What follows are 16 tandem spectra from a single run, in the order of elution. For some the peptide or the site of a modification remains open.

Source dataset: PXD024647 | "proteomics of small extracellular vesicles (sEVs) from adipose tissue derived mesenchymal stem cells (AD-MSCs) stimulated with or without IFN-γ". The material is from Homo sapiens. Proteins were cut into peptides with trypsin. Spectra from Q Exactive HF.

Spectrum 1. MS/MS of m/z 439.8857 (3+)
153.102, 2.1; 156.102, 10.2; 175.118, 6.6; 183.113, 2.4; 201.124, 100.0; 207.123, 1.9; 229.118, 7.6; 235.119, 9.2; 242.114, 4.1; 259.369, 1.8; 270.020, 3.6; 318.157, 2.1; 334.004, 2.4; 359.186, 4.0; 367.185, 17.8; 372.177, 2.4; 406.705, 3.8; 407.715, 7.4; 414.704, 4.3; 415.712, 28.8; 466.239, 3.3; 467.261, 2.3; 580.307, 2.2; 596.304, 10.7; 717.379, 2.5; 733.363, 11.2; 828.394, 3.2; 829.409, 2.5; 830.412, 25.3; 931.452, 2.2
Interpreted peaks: {"175.118": "y1", "580.307": "y4", "733.363": "y5", "367.185": "y5++", "830.412": "y6", "415.712": "y6++", "931.452": "y7", "466.239": "y7++", "229.118": "b2", "406.705": "y6-H2O++", "201.124": "a2"}
Rank 1: DIASTPH[Oxidation]ELYR (long shot, 25%); or DIASTP[Oxidation]HELYR (long shot, 5%)

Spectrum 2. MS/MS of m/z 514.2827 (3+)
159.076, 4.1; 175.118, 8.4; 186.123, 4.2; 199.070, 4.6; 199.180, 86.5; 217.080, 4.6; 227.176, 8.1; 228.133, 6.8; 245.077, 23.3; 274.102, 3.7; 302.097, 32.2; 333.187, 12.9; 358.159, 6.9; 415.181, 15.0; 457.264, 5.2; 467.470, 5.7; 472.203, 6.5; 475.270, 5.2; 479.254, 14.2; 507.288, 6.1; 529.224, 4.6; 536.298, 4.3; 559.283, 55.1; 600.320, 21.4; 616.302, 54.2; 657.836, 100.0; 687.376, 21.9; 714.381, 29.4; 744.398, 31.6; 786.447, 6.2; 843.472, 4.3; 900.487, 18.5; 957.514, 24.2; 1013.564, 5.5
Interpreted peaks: {"175.118": "y1", "333.187": "y3", "559.283": "y5", "687.376": "y6", "786.447": "y7", "900.487": "y8", "1013.564": "y9", "507.288": "y9++", "600.320": "y10++", "657.836": "y11++", "714.381": "y12++", "227.176": "b2", "199.180": "a2", "159.076": "GT internal", "228.133": "LN internal", "274.102": "DE[Carbamidomethyl]-CO internal", "302.097": "DE[Carbamidomethyl] internal", "415.181": "IDE[Carbamidomethyl] internal", "529.224": "DE[Carbamidomethyl]LN internal"}
Rank 1: IIDE[Carbamidomethyl]LNVKPEGTR (likely, 65%)

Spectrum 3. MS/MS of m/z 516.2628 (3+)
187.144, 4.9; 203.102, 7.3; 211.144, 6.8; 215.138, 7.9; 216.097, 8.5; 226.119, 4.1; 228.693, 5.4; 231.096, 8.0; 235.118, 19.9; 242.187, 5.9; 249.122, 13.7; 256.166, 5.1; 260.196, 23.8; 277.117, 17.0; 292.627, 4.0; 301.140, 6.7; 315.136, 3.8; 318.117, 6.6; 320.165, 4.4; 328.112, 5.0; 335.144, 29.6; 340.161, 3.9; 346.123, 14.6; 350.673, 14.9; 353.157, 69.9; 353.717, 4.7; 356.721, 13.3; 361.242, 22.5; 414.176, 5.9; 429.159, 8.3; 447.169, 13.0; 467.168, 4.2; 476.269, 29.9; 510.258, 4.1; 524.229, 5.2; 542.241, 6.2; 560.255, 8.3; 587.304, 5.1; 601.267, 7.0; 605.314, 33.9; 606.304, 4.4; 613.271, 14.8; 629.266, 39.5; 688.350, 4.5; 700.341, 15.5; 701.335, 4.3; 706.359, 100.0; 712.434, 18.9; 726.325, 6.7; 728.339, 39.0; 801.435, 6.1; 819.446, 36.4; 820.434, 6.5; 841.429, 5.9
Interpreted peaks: {"260.196": "y2", "361.242": "y3", "476.269": "y4", "605.314": "y5", "706.359": "y6", "819.446": "y7", "216.097": "b2", "353.157": "b3", "629.266": "b5", "315.136": "b5++", "728.339": "b6", "841.429": "b7", "242.187": "y2-H2O", "587.304": "y5-H2O", "688.350": "y6-H2O", "801.435": "y7-H2O", "335.144": "b3-H2O", "601.267": "a5", "700.341": "a6", "510.258": "prec-H2O+++", "187.144": "LT-CO internal", "203.102": "TE-CO internal", "215.138": "LT internal", "231.096": "TE internal", "249.122": "P[Oxidation]Y-CO internal", "277.117": "P[Oxidation]Y internal", "328.112": "TED-H2O internal", "346.123": "TED internal", "414.176": "HP[Oxidation]Y internal", "447.169": "TEDT internal"}
Rank 1: SQHP[Oxidation]YVLTEDTLK (likely, 70%)

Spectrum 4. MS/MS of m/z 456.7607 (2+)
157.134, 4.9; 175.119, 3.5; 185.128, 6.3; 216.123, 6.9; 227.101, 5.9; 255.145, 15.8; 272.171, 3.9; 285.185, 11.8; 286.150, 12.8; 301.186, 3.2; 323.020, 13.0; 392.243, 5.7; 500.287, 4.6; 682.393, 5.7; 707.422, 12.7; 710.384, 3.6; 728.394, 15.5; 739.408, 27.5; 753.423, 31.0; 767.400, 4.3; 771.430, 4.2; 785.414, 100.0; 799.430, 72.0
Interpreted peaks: {"175.119": "y1", "272.171": "y2", "500.287": "y4", "728.394": "y6", "799.430": "y7", "185.128": "b2", "255.145": "y2-NH3", "710.384": "y6-H2O", "157.134": "a2"}
Rank 1: LADILS[Formyl]PR (very likely, 85%)
Modifications: formylation on S6 | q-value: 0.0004

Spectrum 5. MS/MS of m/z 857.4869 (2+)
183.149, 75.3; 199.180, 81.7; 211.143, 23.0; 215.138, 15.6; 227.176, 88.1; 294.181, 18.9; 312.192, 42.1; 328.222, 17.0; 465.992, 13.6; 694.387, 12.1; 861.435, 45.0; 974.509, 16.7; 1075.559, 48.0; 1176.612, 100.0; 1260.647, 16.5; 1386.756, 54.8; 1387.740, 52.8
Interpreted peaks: {"861.435": "y7", "974.509": "y8", "1075.559": "y9", "1176.612": "y10", "1386.756": "y12", "227.176": "b2", "328.222": "b3", "199.180": "a2", "183.149": "PI-CO internal", "211.143": "PI internal", "215.138": "LT internal", "294.181": "LTP-H2O internal", "312.192": "LTP internal"}
Rank 1: LLTPITTLTS[Formyl]EQIQK (long shot, 25%); or LLTPITTLT[Formyl]SEQIQK (long shot, 10%)

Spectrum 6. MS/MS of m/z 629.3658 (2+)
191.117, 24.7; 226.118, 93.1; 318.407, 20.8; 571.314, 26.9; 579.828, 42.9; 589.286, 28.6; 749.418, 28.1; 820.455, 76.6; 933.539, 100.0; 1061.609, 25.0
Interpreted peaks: {"749.418": "y7", "820.455": "y8", "933.539": "y9", "579.828": "y11++", "571.314": "y11-NH3++", "226.118": "PQ internal"}
Rank 1: VPQIAFVIT[Formyl]GGK (long shot, 35%)

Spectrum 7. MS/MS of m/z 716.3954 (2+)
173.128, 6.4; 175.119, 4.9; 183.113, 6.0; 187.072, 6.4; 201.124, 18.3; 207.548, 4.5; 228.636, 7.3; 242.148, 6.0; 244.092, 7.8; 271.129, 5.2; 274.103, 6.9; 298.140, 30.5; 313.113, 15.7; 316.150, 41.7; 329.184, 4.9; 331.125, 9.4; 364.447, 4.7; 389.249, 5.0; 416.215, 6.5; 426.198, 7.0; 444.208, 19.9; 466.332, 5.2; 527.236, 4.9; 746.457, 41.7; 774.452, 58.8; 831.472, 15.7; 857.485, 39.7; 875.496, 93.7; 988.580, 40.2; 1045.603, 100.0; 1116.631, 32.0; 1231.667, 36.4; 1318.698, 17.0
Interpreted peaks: {"175.119": "y1", "389.249": "y3", "746.457": "y6", "875.496": "y7", "988.580": "y8", "1045.603": "y9", "1116.631": "y10", "1231.667": "y11", "1318.698": "y12", "201.124": "b2", "316.150": "b3", "444.208": "b5", "857.485": "y7-H2O", "183.113": "b2-H2O", "298.140": "b3-H2O", "426.198": "b5-H2O", "173.128": "a2", "416.215": "a5", "187.072": "DA internal", "242.148": "AGI internal", "244.092": "DAG internal", "274.103": "SDA internal", "331.125": "SDAG internal"}
Rank 1: LSDAGIT[Formyl]PLFLTR (likely, 75%); or LSDAGITPLFLT[Formyl]R (long shot, 5%)

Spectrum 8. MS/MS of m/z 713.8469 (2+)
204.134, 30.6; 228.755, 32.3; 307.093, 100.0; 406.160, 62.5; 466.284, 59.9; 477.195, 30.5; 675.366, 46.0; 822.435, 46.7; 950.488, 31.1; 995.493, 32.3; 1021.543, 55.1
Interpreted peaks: {"204.134": "y2", "675.366": "y7", "822.435": "y8", "950.488": "y9", "307.093": "b2", "406.160": "b3", "477.195": "b4"}
Rank 1: [Formyl]-DYVAQFEASALGK (very likely, 90%)
Modifications: formylation on the N-terminus | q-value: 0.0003

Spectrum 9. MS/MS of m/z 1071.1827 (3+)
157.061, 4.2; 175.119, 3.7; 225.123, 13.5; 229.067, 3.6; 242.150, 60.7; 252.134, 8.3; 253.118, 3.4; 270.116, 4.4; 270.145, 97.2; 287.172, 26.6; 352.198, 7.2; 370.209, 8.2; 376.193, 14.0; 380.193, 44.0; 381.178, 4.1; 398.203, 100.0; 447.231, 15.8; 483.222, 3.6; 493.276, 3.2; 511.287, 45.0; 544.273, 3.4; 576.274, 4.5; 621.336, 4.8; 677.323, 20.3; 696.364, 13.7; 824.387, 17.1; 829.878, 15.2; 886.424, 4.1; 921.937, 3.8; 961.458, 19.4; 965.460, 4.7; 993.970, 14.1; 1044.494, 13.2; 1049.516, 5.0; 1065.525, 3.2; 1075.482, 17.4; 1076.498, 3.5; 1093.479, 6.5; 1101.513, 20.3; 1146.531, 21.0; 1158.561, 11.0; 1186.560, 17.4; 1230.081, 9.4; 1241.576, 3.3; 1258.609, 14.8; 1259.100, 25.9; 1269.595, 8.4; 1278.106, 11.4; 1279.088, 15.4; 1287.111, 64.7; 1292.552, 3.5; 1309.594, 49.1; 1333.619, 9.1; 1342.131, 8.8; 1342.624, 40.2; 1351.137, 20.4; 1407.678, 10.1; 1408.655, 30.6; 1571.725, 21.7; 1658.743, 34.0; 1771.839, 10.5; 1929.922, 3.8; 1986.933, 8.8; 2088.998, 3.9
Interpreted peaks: {"175.119": "y1", "376.193": "y4", "447.231": "y5", "576.274": "y6", "677.323": "y7", "824.387": "y8", "961.458": "y9", "1075.482": "y10", "1146.531": "y11", "1309.594": "y12", "1408.655": "y13", "1571.725": "y14", "1658.743": "y15", "829.878": "y15++", "1771.839": "y16", "886.424": "y16++", "921.937": "y17++", "1929.922": "y18", "965.460": "y18++", "1986.933": "y19", "993.970": "y19++", "1044.494": "y20++", "1101.513": "y21++", "1186.560": "y23++", "1230.081": "y24++", "1258.609": "y25++", "1287.111": "y26++", "1351.137": "y27++", "1407.678": "y28++", "157.061": "b1", "270.145": "b2", "398.203": "b3", "511.287": "b4", "696.364": "b6", "1292.552": "y12-NH3", "1278.106": "y26-H2O++", "1342.131": "y27-H2O++", "1342.624": "y27-NH3++", "252.134": "b2-H2O", "253.118": "b2-NH3", "380.193": "b3-H2O", "381.178": "b3-NH3", "493.276": "b4-H2O", "621.336": "b5-H2O", "1259.100": "b24-H2O++", "242.150": "a2", "370.209": "a3"}
Rank 1: [Formyl]-QLQLQGGSGLNTGSALSYVYANHFTEAGGSR (very likely, 90%)
Modifications: formylation on the N-terminus | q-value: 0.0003

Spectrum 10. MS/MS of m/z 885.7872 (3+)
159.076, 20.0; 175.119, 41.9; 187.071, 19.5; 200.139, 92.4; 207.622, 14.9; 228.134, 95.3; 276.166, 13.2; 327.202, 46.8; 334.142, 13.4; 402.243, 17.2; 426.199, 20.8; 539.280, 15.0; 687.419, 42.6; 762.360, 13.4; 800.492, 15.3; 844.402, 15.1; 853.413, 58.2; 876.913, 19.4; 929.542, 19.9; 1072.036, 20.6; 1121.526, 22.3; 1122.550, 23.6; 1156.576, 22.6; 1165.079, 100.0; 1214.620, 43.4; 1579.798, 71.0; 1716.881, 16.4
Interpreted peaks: {"175.119": "y1", "276.166": "y2", "687.419": "y6", "800.492": "y7", "929.542": "y8", "1579.798": "y13", "1072.036": "y19++", "1165.079": "y20++", "1214.620": "y21++", "228.134": "b2", "327.202": "b3", "1156.576": "y20-NH3++", "200.139": "a2"}
Rank 1: NLVWNAGALHYSDE[Carbamidomethyl]VEIIQGLTR (long shot, 20%); or NLVWNAGALHYSD[Carbamidomethyl]EVEIIQGLTR (long shot, 20%)

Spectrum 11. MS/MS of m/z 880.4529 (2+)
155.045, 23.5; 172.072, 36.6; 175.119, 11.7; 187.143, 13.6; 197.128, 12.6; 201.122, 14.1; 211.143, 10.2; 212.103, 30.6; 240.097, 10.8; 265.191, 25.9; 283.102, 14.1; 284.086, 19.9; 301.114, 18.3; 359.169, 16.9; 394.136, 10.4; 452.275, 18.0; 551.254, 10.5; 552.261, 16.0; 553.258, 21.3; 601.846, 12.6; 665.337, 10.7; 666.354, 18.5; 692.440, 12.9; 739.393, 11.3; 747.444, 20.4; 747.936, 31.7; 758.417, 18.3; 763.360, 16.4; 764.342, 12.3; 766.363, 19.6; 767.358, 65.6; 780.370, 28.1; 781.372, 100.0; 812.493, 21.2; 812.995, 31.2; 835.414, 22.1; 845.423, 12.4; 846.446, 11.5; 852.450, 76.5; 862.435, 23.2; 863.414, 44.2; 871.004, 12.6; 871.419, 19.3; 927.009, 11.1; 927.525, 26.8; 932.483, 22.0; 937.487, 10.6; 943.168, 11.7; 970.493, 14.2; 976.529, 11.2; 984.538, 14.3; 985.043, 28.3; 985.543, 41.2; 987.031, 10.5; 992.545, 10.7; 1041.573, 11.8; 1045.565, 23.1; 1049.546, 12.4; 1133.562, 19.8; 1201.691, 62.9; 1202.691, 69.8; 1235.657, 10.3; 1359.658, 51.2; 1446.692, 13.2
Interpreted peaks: {"175.119": "y1", "871.419": "y7", "970.493": "y8", "1133.562": "y9", "1359.658": "y11", "1446.692": "y12", "201.122": "b2"}
Rank 1: ISLSPEYVFS[Formyl]VSTFR (long shot, 15%); or ISLSPEYVFSVS[Formyl]TFR (long shot, 15%); or ISLSPEYVFSVST[Formyl]FR (long shot, 5%)

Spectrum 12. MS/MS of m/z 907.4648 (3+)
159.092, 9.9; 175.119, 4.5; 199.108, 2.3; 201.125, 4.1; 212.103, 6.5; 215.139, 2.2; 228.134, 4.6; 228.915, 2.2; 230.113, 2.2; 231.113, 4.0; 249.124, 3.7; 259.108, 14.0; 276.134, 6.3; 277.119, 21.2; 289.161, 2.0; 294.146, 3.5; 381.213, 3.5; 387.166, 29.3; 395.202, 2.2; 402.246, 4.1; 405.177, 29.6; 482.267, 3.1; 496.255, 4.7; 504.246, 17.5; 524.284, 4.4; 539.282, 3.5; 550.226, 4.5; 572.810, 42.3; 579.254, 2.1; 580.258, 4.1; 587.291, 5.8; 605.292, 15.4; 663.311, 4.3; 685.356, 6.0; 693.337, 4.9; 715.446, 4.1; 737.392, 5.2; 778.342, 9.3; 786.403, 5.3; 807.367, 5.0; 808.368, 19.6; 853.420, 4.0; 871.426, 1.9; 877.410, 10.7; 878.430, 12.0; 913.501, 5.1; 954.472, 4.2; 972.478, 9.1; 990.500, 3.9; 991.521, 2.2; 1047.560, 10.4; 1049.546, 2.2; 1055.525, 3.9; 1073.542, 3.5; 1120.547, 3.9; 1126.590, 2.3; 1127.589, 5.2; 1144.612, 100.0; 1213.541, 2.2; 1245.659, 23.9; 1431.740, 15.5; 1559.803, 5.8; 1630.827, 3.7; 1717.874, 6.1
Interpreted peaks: {"175.119": "y1", "395.202": "y3", "496.255": "y4", "737.392": "y6", "1047.560": "y9", "524.284": "y9++", "1144.612": "y10", "572.810": "y10++", "1245.659": "y11", "1431.740": "y12", "1559.803": "y13", "1630.827": "y14", "1717.874": "y15", "277.119": "b2", "405.177": "b3", "504.246": "b4", "605.292": "b5", "1126.590": "y10-H2O", "1127.589": "y10-NH3", "1049.546": "y19-H2O++", "259.108": "b2-H2O", "387.166": "b3-H2O", "587.291": "b5-H2O", "249.124": "a2", "199.108": "TP internal", "201.125": "VT internal", "212.103": "PN internal", "215.139": "LT internal", "228.134": "QV internal", "230.113": "TQ internal", "159.092": "W immonium"}
Rank 1: [Formyl]-FTQVTPTSLSAQWTPPNVQLTGYR (very likely, 85%)
Modifications: formylation on the N-terminus | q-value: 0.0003

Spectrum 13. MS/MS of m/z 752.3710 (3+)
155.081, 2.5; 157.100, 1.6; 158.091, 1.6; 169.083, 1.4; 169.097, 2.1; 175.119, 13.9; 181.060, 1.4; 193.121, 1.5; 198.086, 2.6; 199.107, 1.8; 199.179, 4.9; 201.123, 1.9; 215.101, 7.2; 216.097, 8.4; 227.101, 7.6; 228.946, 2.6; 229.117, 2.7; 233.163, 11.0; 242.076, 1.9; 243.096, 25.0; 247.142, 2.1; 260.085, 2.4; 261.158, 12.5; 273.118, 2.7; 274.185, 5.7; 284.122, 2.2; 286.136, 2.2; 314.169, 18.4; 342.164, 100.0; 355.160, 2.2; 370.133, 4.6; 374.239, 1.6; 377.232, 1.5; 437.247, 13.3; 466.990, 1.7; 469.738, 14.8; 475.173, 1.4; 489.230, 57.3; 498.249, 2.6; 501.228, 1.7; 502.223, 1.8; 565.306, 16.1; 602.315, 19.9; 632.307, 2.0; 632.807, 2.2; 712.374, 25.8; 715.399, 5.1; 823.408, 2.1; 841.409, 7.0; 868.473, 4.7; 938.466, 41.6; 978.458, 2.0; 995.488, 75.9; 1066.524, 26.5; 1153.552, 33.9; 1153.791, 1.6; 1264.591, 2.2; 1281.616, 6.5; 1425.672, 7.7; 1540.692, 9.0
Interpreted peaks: {"175.119": "y1", "274.185": "y2", "437.247": "y3", "565.306": "y4", "712.374": "y5", "841.409": "y6", "938.466": "y7", "469.738": "y7++", "995.488": "y8", "498.249": "y8++", "1066.524": "y9", "1153.552": "y10", "1281.616": "y11", "1425.672": "y13", "1540.692": "y14", "243.096": "b2", "342.164": "b3", "489.230": "b4", "602.315": "b5", "715.399": "b6", "158.091": "y1-NH3", "823.408": "y6-H2O", "978.458": "y8-NH3", "1264.591": "y11-NH3", "632.307": "y11-H2O++", "215.101": "a2", "314.169": "a3", "155.081": "GP internal", "198.086": "SQ-H2O internal", "199.107": "PE-CO internal", "201.123": "ID-CO internal", "216.097": "SQ internal", "227.101": "PE internal", "229.117": "ID internal", "233.163": "FL-CO internal", "242.076": "DGS-H2O internal", "247.142": "VF internal", "260.085": "DGS internal", "261.158": "FL internal", "273.118": "GSQ internal", "284.122": "GPE internal", "286.136": "IDG internal", "355.160": "AGPE internal", "374.239": "FLI internal", "502.223": "PEFQ internal", "632.807": "y11-H2O++ isotope"}
Rank 1: [Formyl]-DVVFLIDGSQSAGPEFQYVR (very likely, 90%)
Modifications: formylation on the N-terminus | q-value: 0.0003

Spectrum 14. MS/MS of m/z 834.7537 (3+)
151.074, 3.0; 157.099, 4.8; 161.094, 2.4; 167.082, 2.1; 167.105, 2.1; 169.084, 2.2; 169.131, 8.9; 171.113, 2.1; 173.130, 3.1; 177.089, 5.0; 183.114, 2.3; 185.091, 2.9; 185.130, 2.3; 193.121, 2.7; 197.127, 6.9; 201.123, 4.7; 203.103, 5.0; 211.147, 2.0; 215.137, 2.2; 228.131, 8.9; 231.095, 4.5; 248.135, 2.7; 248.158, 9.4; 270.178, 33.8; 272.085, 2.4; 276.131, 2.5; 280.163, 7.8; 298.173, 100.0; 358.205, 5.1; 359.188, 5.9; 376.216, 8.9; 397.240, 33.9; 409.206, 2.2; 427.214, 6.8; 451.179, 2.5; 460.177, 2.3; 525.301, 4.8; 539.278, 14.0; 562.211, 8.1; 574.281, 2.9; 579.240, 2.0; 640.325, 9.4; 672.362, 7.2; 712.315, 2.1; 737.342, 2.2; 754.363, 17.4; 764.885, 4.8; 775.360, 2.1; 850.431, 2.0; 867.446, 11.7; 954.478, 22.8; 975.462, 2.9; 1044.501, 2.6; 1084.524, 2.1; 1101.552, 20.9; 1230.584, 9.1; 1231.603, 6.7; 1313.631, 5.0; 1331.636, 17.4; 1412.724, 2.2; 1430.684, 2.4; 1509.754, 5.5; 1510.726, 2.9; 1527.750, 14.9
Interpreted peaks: {"248.158": "y2", "376.216": "y3", "539.278": "y4", "640.325": "y5", "754.363": "y6", "867.446": "y7", "954.478": "y8", "1101.552": "y9", "1230.584": "y10", "1331.636": "y11", "1430.684": "y12", "1527.750": "y13", "185.091": "b2", "298.173": "b3", "397.240": "b4", "525.301": "b5", "672.362": "b6", "975.462": "b9", "358.205": "y3-H2O", "359.188": "y3-NH3", "737.342": "y6-NH3", "850.431": "y7-NH3", "1084.524": "y9-NH3", "1313.631": "y11-H2O", "1509.754": "y13-H2O", "1510.726": "y13-NH3", "1044.501": "y18-H2O++", "167.082": "b2-H2O", "280.163": "b3-H2O", "270.178": "a3", "169.131": "PV-CO internal", "197.127": "PV internal", "201.123": "VT internal", "203.103": "TE-CO internal", "228.131": "VQ internal", "231.095": "TE internal", "248.135": "QF-CO internal", "276.131": "QF internal", "427.214": "PVTE internal", "451.179": "FSDT internal", "574.281": "PVTEF internal"}
Rank 1: [Formyl]-VGLVQFSDTPVTEFSLNTYQTK (very likely, 90%)
Modifications: formylation on the N-terminus | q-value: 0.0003

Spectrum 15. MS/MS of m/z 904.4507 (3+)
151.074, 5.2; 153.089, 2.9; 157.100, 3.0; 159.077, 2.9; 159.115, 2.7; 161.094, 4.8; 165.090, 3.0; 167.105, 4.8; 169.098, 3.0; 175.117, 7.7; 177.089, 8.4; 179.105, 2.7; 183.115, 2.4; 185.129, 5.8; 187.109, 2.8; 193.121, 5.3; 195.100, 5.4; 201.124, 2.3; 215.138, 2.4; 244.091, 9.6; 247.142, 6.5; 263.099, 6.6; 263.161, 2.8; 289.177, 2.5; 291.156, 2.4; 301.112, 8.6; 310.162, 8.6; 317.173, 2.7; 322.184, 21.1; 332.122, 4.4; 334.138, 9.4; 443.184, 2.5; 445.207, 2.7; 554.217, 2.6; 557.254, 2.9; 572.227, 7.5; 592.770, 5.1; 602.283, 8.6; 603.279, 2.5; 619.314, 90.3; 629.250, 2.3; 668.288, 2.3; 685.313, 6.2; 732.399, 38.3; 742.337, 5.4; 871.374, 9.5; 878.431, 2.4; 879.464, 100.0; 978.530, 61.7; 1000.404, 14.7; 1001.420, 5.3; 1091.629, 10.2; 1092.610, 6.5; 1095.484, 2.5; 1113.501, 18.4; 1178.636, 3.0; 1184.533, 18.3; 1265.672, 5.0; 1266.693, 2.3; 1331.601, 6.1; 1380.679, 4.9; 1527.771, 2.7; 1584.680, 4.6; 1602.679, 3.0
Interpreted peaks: {"175.117": "y1", "322.184": "y2", "619.314": "y5", "310.162": "y5++", "732.399": "y6", "879.464": "y7", "978.530": "y8", "1091.629": "y9", "1178.636": "y10", "1265.672": "y11", "1527.771": "y13", "244.091": "b3", "443.184": "b5", "572.227": "b6", "685.313": "b7", "871.374": "b8", "1000.404": "b9", "1113.501": "b10", "1184.533": "b11", "1331.601": "b12", "602.283": "y5-NH3", "554.217": "b6-H2O", "668.288": "b7-NH3", "1095.484": "b10-H2O", "1602.679": "b15-H2O", "247.142": "VF internal", "263.099": "FD internal", "334.138": "AFD internal", "445.207": "PAEF internal"}
Rank 1: GADQAELE[Carbamidomethyl]EIAFDSSLVFIPAEFR (likely, 70%)

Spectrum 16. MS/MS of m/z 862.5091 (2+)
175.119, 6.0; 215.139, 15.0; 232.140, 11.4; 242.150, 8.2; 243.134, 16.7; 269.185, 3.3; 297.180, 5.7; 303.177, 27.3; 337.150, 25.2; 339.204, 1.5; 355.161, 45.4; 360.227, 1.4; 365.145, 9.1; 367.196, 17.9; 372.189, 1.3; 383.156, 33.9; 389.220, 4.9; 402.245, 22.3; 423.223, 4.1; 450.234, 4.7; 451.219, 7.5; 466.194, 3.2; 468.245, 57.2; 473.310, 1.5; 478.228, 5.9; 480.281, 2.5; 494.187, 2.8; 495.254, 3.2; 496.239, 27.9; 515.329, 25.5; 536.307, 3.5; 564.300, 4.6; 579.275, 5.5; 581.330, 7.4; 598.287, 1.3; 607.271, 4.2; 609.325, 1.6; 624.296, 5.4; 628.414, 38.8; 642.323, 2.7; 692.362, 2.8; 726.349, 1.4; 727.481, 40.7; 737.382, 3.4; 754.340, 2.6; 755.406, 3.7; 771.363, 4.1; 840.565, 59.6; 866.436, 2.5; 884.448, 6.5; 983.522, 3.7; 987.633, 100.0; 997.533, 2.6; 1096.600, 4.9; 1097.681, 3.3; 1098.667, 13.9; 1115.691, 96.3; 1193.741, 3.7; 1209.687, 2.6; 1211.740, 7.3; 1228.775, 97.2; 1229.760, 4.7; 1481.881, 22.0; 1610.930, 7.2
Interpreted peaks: {"175.119": "y1", "232.140": "y2", "303.177": "y3", "402.245": "y4", "515.329": "y5", "628.414": "y6", "727.481": "y7", "840.565": "y8", "987.633": "y9", "1115.691": "y10", "1228.775": "y11", "1481.881": "y14", "1610.930": "y15", "243.134": "b2", "496.239": "b5", "609.325": "b6", "737.382": "b7", "884.448": "b8", "997.533": "b9", "1096.600": "b10", "1209.687": "b11", "1098.667": "y10-NH3", "1211.740": "y11-NH3", "478.228": "b5-H2O", "866.436": "b8-H2O", "215.139": "a2", "468.245": "a5", "581.330": "a6", "242.150": "LQ internal", "360.227": "FLV internal", "367.196": "D[Dehydrated]GVL internal", "383.156": "ED[Dehydrated]GV internal", "389.220": "LQF internal", "473.310": "FLVL internal"}
Rank 1: IED[Dehydrated]GVLQFLVLLVAGR (very likely, 85%)
Modifications: dehydration on D3 | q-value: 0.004